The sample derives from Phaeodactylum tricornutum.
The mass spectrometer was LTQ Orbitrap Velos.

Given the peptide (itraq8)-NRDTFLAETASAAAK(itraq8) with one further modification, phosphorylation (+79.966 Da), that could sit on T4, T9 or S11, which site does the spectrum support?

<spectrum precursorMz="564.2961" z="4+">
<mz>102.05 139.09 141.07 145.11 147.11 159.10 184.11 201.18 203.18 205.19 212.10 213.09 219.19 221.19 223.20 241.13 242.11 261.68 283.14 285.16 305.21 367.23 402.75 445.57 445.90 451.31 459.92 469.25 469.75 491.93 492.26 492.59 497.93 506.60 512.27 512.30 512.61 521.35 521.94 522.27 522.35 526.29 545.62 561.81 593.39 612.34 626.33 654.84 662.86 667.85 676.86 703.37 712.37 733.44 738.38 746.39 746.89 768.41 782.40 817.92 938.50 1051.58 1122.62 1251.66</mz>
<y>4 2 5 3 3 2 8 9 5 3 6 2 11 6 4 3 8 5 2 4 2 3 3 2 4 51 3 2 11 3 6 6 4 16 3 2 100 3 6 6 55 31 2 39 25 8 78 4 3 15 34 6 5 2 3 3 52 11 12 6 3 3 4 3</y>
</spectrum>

S11, not T9, is consistent with b9 2+ at 676.86 and b10 2+ at 712.37. Evidence: b7 2+ at 561.81, b8 2+ at 626.33 and b9 2+ at 676.86. Fits S11. Does not fit T4. Answer: S11 ((itraq8)-NRDTFLAETAS(ph)AAAK(itraq8)).

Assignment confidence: probable, 95%
Explained peaks: y1 (451.31); y2 (522.35); y2 2+ (261.68); y3 (593.39); b5 (938.50); b5 2+ (469.75); b6 (1051.58); b6 2+ (526.29); b7 (1122.62); b7 2+ (561.81); b8 (1251.66); b8 2+ (626.33); b9 2+ (676.86); b10 2+ (712.37); y5-H3PO4 (733.44); y5-H3PO4 2+ (367.23); y6-H3PO4 2+ (402.75); b9-H2O 2+ (667.85); b10-H2O 2+ (703.37); b11-H3PO4 2+ (746.89); b12-H3PO4 2+ (782.40); b13-H3PO4 2+ (817.92); immonium E (102.05); intact tag (305.21)